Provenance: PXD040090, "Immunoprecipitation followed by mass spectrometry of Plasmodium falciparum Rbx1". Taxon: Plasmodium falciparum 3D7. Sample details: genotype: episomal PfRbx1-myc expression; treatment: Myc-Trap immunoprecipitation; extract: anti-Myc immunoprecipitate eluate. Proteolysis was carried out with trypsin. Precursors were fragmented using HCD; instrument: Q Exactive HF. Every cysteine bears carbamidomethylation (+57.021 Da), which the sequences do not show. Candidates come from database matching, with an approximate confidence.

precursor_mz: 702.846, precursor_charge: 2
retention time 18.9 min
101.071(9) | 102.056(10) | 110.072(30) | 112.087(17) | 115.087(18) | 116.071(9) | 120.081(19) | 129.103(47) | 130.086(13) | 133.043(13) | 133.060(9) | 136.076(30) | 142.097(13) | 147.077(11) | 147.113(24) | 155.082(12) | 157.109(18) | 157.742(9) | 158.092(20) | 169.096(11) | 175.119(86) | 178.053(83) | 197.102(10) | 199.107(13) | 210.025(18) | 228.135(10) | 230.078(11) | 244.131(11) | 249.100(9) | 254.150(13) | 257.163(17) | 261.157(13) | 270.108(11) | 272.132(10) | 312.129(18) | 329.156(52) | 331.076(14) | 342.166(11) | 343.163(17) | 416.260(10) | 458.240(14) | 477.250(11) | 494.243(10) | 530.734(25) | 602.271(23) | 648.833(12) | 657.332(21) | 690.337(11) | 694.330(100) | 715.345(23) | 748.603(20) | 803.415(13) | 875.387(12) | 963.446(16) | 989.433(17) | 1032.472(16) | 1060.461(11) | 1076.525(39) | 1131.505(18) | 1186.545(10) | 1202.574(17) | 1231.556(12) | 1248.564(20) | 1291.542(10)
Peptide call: RGDICICNAAVR 99%
PTMs: only the fixed ones; Formula: C55H97N21O18S2; Calculated mass: 1403.6762 Da; Share of listed intensity explained: 49%; Backbone bonds with an ion: 10 of 11; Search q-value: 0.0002; Organism: Plasmodium falciparum; Observed mass: 1403.677 Da
Interpreted peaks:
101.071(9) (unassigned) | 102.056(10) (unassigned) | 110.072(30) (unassigned) | 112.087(17) (immonium R-17) | 115.087(18) (unassigned) | 116.071(9) (unassigned) | 120.081(19) (unassigned) | 129.103(47) (unassigned) | 130.086(13) (unassigned) | 133.043(13) (immonium C(cam)) | 133.060(9) (unassigned) | 136.076(30) (unassigned) | 142.097(13) (unassigned) | 147.077(11) (unassigned) | 147.113(24) (unassigned) | 155.082(12) (unassigned) | 157.109(18) (y1-18) | 157.742(9) (unassigned) | 158.092(20) (y1-17) | 169.096(11) (unassigned) | 175.119(86) (y1) | 178.053(83) (unassigned) | 197.102(10) (b2-17) | 199.107(13) (unassigned) | 210.025(18) (unassigned) | 228.135(10) (unassigned) | 230.078(11) (unassigned) | 244.131(11) (unassigned) | 249.100(9) (unassigned) | 254.150(13) (unassigned) | 257.163(17) (y2-17) | 261.157(13) (unassigned) | 270.108(11) (unassigned) | 272.132(10) (unassigned) | 312.129(18) (b3-17) | 329.156(52) (b3) | 331.076(14) (unassigned) | 342.166(11) (unassigned) | 343.163(17) (unassigned) | 416.260(10) (y4) | 458.240(14) (unassigned) | 477.250(11) (unassigned) | 494.243(10) (unassigned) | 530.734(25) (b9(2+)) | 602.271(23) (b5) | 648.833(12) (unassigned) | 657.332(21) (unassigned) | 690.337(11) (y6) | 694.330(100) (precursor-17(2+)) | 715.345(23) (b6) | 748.603(20) (unassigned) | 803.415(13) (y7) | 875.387(12) (b7) | 963.446(16) (y8) | 989.433(17) (b8) | 1032.472(16) (a9) | 1060.461(11) (b9) | 1076.525(39) (y9) | 1131.505(18) (b10) | 1186.545(10) (unassigned) | 1202.574(17) (unassigned) | 1231.556(12) (y11-17) | 1248.564(20) (y11) | 1291.542(10) (unassigned)